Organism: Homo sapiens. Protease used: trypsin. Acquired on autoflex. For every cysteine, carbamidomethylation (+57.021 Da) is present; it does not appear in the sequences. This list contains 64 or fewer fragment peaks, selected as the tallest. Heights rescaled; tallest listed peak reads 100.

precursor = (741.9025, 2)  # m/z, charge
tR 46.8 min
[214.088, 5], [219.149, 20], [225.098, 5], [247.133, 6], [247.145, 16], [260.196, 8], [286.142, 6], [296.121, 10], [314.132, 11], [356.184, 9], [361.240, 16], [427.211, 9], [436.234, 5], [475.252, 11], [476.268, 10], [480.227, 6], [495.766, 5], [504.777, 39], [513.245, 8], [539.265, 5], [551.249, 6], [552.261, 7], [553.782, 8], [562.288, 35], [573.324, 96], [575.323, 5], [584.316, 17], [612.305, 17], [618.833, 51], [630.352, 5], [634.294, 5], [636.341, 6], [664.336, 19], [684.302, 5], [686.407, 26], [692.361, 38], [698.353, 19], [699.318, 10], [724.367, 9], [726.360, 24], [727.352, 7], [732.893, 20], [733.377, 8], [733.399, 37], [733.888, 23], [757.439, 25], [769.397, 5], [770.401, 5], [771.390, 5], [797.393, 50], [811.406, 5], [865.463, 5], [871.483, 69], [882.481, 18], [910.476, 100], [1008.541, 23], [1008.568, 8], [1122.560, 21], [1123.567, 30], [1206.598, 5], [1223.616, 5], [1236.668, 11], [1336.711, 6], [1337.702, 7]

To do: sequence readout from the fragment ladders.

The precursor's neutral mass is 1481.790 Da, given m/z 741.9025 and charge 2+.

y ions, from the C-terminus, starting at water plus a proton (19.018):
y2 260.196: +241.178 = maybe K + L/I; order not shown
y3 361.240: +101.044 = T
y4 476.268: +115.028 = D
y5 573.324: +97.056 = P
y6 686.407: +113.083 = L/I
y7 757.439: +71.032 = A
y8 871.483: +114.044 = N
y9 1008.541: +137.058 = H
y10 1123.567: +115.026 = D
y11 1236.668: +113.101 = L/I
Difference between MH+ and the last y ion: 246.13 = maybe F + V; order not shown

b series (read from the N-terminus; start 1.007, a proton):
b2 247.145: +246.138 = maybe F + V; order not shown
b4 475.252: +228.107 = maybe D + L/I, or E + V, or M + P; order not shown
b5 612.305: +137.053 = H
b6 726.360: +114.055 = N
b7 797.393: +71.033 = A
b8 910.476: +113.083 = L/I
b10 1122.560: +212.084 = maybe D + P; order not shown
b11 1223.616: +101.056 = T
b12 1336.711: +113.095 = L/I
Delta (MH+ - H2O - last b): 128.08 = K

The steps fix [246.138]LDHNALPDTLK, where a mass stands for residues that they leave open. Each L may be isoleucine.

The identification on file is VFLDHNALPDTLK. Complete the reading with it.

VF accounts for the 246.138 gap (calc. 246.137).
Peptide mass: 1481.788 Da (calculated).

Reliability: 0.99
Ions assigned: {"260.196": "y2", "361.240": "y3", "476.268": "y4", "573.324": "y5", "686.407": "y6", "757.439": "y7", "871.483": "y8", "1008.541": "y9", "504.777": "y9^2", "1123.567": "y10", "562.288": "y10^2", "1236.668": "y11", "618.833": "y11^2", "692.361": "y12^2", "247.145": "b2", "475.252": "b4", "612.305": "b5", "726.360": "b6", "797.393": "b7", "910.476": "b8", "1122.560": "b10", "1223.616": "b11", "1336.711": "b12", "553.782": "y10-NH3^2", "495.766": "b9-NH3^2", "1206.598": "b11-NH3", "219.149": "a2", "584.316": "a5", "769.397": "a7", "882.481": "a8", "732.893": "p-H2O^2", "733.377": "p-NH3^2", "296.121": "internal PDT-H2O", "314.132": "internal PDT", "513.245": "internal FLDH"}